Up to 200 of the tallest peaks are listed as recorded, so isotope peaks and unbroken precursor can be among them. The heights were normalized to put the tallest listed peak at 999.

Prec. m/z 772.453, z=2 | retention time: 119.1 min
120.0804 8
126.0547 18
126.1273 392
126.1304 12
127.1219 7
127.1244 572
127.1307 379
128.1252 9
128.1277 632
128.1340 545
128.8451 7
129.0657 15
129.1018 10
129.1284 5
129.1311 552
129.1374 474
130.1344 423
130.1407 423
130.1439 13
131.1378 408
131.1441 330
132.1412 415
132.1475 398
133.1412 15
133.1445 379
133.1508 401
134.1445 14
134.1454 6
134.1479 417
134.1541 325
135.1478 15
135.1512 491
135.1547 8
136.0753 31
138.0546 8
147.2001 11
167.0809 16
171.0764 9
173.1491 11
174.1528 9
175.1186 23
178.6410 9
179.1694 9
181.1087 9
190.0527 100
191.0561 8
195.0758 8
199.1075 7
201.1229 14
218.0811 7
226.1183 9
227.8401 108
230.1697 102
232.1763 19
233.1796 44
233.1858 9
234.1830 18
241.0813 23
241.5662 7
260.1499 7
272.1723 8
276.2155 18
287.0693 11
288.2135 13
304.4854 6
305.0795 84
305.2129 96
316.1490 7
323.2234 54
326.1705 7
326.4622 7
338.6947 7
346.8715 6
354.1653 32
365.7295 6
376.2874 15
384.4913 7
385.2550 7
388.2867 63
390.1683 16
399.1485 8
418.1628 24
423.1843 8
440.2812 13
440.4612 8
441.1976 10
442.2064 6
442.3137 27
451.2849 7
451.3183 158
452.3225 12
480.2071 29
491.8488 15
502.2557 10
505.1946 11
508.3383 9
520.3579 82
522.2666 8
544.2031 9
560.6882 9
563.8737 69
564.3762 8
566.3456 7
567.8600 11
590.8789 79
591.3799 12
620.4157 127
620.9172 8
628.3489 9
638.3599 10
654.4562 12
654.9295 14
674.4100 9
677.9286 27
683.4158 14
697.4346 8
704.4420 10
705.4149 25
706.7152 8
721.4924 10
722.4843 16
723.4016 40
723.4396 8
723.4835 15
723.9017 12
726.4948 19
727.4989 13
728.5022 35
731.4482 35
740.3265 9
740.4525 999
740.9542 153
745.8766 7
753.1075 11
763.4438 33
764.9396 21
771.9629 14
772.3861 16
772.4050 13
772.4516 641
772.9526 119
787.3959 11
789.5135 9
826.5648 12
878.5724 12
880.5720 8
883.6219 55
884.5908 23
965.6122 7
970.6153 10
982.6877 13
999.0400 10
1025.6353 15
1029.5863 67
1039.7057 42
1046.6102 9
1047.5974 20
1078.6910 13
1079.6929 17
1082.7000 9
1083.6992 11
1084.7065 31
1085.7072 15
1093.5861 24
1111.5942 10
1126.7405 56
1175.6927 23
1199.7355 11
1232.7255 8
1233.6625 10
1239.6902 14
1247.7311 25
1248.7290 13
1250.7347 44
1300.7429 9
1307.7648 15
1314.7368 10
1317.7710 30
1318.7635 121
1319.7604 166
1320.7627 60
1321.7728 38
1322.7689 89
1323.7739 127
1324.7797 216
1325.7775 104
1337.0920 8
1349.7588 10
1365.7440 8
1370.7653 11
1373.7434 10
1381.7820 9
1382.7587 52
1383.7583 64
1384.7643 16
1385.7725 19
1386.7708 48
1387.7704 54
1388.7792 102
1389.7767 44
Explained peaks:
451.3183 → y1 +K[TMTpro]
883.6219 → y2 +K[TMTpro]
982.6877 → y3 +V
1039.7057 → y4 +G
520.3579 → y4++
1126.7405 → y5 +S
563.8737 → y5++
620.4157 → y6++ +L
677.9286 → y7++ +D
190.0527 → b1 +[Acetyl]-M[Oxidation]
305.0795 → b2 +D
418.1628 → b3 +L
505.1946 → b4 +S
1093.5861 → b7 +GVK[TMTpro]
241.0813 → b2-CH4SO
287.0693 → b2-H2O
354.1653 → b3-CH4SO
441.1976 → b4-CH4SO
544.2031 → b5-H2O
1029.5863 → b7-CH4SO
390.1683 → a3
740.4525 → precursor-CH4SO++
763.4438 → precursor-H2O++
772.4516 → precursor++
316.1490 → int DLS
305.2129 → whole tag
126.1273 → tag reporter
126.1304 → tag reporter
127.1219 → tag reporter
127.1244 → tag reporter
127.1307 → tag reporter
128.1252 → tag reporter
128.1277 → tag reporter
128.1340 → tag reporter
129.1284 → tag reporter
129.1311 → tag reporter
129.1374 → tag reporter
130.1344 → tag reporter
130.1407 → tag reporter
130.1439 → tag reporter
131.1378 → tag reporter
131.1441 → tag reporter
132.1412 → tag reporter
132.1475 → tag reporter
133.1412 → tag reporter
133.1445 → tag reporter
133.1508 → tag reporter
134.1445 → tag reporter
134.1454 → tag reporter
134.1479 → tag reporter
134.1541 → tag reporter
135.1478 → tag reporter
135.1512 → tag reporter
135.1547 → tag reporter
191.0561 → b1 M+1
452.3225 → y1 M+1
564.3762 → y5++ M+1
620.9172 → y6++ M+1
740.9542 → precursor-CH4SO++ M+1
772.9526 → precursor++ M+1
Call: [Acetyl]-M[Oxidation]DLSGVK[TMTpro]K[TMTpro] (0.99)
Modified residues: acetylation on the N-terminus, oxidation on M1, a TMTpro tag on K7 and a TMTpro tag on K8
Elemental formula: C55[13C]14H120N12[15N]4O20S
Cleavages seen: 7 of 7
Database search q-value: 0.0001
Measured neutral mass: 1542.891 Da
Residues whose order the peaks leave open: none

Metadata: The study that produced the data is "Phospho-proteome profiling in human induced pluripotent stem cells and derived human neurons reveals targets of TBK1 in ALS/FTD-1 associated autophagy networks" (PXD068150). The sample was prepared from Homo sapiens. Sample conditions: method: TMTpro 18-plex, Orbitrap HCD MS2. enzyme=trypsin. Peptides were fragmented with HCD.